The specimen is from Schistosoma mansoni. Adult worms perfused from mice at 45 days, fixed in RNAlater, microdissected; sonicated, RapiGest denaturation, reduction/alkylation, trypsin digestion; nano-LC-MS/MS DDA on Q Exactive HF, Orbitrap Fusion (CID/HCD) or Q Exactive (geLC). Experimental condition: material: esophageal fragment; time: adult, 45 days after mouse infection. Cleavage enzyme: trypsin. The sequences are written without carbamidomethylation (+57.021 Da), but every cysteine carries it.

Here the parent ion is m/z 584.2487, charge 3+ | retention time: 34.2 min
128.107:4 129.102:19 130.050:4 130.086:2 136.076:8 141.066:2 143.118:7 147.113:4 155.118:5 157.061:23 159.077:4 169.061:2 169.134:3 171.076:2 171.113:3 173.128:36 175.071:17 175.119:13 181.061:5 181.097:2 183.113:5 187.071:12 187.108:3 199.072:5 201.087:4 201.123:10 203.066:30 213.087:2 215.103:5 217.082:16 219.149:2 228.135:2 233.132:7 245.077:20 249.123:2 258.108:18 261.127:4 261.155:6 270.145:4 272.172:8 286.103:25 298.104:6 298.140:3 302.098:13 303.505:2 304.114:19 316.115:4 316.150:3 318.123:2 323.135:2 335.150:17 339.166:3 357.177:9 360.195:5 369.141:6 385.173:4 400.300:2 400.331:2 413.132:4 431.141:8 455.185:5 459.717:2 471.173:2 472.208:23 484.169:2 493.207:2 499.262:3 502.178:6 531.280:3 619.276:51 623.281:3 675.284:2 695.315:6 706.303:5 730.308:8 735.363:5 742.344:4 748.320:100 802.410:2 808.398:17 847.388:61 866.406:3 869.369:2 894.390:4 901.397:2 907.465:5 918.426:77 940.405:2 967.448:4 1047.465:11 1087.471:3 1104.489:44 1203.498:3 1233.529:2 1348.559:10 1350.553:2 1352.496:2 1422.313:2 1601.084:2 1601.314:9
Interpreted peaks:
143.118	internal AV-CO
159.077	internal EG-CO
169.061	internal EG-H2O
171.113	internal AV
173.128	internal TV-CO
175.071	a2+
175.119	y1+
183.113	internal TV-H2O
187.071	internal EG
187.108	internal VD-CO
199.072	internal DT-H2O
201.087	internal EA
201.123	internal TV
203.066	b2+
215.103	internal VD
217.082	internal DT
245.077	internal DE
258.108	internal GEA
286.103	b3-H2O+
298.104	internal EGE-H2O
298.140	internal DTV-H2O
302.098	internal DEG
304.114	b3+
316.115	internal EGE
316.150	internal DTV
318.123	y2-NH3+
335.150	y2+
357.177	internal GEAV
385.173	b4-H2O+
431.141	internal DEGE
455.185	y3-NH3+
459.717	y7++
472.208	y3+
619.276	y4+
730.308	y5-H2O+
748.320	y5+
847.388	y6+
901.397	y7-NH3+
918.426	y7+
1047.465	y8+
1087.471	y9-NH3+
1104.489	y9+
1233.529	y10+
1348.559	y11+
Assignment: SDTVDEGEAVEFHCR, probability 99%
Elemental formula: C71H107N21O29S | Precursor mass error: -1.2 ppm | Explained intensity: 75% | Bond coverage: 13 of 14 | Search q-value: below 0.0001 | Precursor neutral mass: 1749.724 Da